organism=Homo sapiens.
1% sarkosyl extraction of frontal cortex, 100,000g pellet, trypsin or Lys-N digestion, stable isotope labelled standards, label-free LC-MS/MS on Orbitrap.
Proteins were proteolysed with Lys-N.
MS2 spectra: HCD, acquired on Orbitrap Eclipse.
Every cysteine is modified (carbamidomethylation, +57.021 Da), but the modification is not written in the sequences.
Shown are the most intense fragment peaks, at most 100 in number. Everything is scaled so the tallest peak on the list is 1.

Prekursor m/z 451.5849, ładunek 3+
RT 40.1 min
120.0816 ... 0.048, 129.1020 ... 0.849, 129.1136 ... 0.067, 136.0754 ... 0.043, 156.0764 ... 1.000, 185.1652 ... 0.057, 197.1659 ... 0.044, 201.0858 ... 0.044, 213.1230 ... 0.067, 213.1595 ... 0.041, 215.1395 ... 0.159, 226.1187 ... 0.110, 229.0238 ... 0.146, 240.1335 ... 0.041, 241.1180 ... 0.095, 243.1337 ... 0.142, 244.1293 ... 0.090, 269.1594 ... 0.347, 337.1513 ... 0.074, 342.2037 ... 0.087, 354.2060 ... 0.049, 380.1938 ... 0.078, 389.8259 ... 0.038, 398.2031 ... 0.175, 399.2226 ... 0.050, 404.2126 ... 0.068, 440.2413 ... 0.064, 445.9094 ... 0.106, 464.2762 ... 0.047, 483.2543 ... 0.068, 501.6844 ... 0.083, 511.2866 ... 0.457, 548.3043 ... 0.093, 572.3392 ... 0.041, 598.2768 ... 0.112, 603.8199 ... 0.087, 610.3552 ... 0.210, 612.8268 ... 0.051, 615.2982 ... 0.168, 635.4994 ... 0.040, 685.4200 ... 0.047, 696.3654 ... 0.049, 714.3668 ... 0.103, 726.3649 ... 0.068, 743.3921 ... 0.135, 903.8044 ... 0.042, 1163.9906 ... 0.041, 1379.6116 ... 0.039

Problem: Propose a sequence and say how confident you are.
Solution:
1) KELEDKVIELH (confidence 99%)

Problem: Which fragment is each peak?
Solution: 156.0764 is y1; 269.1594 is y2; 398.2031 is y3; 511.2866 is y4; 610.3552 is y5; 548.3043 is y9^2+; 612.8268 is y10^2+; 615.2982 is b5; 743.3921 is b6; 380.1938 is y3-H2O; 603.8199 is y10-H2O^2+; 240.1335 is b2-H2O; 241.1180 is b2-NH3; 354.2060 is b3-NH3; 598.2768 is b5-NH3; 726.3649 is b6-NH3; 445.9094 is prec-NH3^3+; 185.1652 is internal VI-CO; 213.1595 is internal VI; 215.1395 is internal EL-CO; 243.1337 is internal EL; 244.1293 is internal DK; 342.2037 is internal VIE

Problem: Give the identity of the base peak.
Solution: The m/z 156.0764 peak is y1, meaning the last residue (H), charge 1+.